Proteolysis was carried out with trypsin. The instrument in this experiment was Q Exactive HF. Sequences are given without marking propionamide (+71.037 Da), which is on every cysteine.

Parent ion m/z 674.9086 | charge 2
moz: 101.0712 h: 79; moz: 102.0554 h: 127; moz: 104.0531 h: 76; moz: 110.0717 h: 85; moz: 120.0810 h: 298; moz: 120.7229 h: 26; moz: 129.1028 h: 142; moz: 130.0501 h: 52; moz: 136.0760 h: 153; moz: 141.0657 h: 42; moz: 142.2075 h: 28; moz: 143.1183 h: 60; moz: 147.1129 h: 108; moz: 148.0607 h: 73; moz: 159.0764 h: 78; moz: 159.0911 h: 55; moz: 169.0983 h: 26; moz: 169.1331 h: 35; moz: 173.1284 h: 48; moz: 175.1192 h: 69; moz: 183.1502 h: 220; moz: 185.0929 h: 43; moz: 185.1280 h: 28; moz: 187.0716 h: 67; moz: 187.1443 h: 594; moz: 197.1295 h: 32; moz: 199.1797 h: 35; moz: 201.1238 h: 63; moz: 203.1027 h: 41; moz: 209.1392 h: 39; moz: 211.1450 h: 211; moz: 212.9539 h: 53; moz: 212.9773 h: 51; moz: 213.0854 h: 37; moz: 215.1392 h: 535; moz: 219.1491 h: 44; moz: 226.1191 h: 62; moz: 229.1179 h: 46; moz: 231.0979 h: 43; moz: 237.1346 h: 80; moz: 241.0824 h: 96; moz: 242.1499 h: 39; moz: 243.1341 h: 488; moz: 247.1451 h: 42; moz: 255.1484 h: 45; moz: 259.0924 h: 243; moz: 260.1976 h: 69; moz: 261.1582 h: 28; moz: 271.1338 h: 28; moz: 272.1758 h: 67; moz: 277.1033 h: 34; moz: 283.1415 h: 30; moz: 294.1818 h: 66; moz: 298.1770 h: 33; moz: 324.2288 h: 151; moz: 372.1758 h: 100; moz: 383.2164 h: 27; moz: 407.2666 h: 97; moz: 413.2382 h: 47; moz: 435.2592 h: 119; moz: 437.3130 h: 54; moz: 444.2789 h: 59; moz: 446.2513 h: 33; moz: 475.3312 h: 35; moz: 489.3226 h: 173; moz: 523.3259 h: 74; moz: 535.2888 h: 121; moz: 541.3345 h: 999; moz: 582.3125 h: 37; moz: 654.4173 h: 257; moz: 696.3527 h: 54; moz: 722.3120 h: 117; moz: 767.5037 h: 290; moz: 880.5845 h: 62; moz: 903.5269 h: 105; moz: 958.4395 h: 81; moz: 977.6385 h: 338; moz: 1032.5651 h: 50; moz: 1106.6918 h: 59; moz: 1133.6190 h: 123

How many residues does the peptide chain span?
Residues: 12.

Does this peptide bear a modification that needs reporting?
No, there is none to report.

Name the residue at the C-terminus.
It is lysine (K).

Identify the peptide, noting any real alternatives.
LEEPILLPPSIK (0.99)

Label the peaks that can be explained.
102.0554 -> imm. E | 129.1028 -> y1-H2O | 147.1129 -> y1 | 173.1284 -> SI-CO internal | 183.1502 -> PI-CO internal | 185.0929 -> PS internal | 201.1238 -> SI internal | 211.1450 -> PI internal | 215.1392 -> a2 | 231.0979 -> EE-CO internal | 241.0824 -> EE-H2O internal | 243.1341 -> b2 | 259.0924 -> EE internal | 260.1976 -> y2 | 298.1770 -> PSI internal | 324.2288 -> PIL internal | 372.1758 -> b3 | 437.3130 -> PILL internal | 444.2789 -> y4 | 489.3226 -> y9++ | 523.3259 -> y5-H2O | 541.3345 -> y5 | 582.3125 -> b5 | 654.4173 -> y6 | 767.5037 -> y7 | 880.5845 -> y8 | 977.6385 -> y9 | 1106.6918 -> y10

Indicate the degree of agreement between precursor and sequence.
A theoretical m/z of 674.9080 puts the error at +1.0 ppm.

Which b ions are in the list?
b2, b3 and b5.

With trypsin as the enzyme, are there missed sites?
The peptide contains none.

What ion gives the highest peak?
The identity of the m/z 541.3345 peak is y5: the last 5 residues (PPSIK), charge 1+.